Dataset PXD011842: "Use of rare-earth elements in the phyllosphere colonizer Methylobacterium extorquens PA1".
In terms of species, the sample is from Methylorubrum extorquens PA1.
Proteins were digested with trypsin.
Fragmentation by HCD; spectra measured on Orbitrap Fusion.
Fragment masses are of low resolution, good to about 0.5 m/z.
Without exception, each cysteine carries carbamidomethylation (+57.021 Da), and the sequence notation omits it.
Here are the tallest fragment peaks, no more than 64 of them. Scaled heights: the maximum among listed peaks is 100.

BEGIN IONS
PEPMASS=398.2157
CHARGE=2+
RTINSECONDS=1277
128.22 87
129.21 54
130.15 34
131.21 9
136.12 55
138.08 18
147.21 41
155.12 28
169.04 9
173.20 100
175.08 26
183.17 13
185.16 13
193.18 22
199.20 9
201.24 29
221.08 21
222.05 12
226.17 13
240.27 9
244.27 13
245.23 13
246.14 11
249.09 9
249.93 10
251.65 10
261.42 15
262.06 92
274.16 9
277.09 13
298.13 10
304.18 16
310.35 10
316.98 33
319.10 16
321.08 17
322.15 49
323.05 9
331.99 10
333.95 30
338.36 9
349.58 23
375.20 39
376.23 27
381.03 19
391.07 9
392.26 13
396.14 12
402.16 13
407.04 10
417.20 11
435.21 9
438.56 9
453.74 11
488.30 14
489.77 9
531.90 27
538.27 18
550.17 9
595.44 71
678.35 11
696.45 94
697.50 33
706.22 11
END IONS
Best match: VTGYLDK
Confidence: almost certain
Lower-ranked matches: -
PTMs: none
Error: -0.7 ppm
Backbone bonds with an ion: 6 of 6
Residues the ladder does not order: none
Peak annotations: [(136.12, "Y immonium"), (147.21, "y1"), (173.20, "a2"), (183.17, "b2-H2O"), (201.24, "b2"), (240.27, "b3-H2O"), (245.23, "y2-NH3"), (262.06, "y2"), (375.20, "y3"), (538.27, "y4"), (595.44, "y5"), (696.45, "y6"), (697.50, "y6 13C")]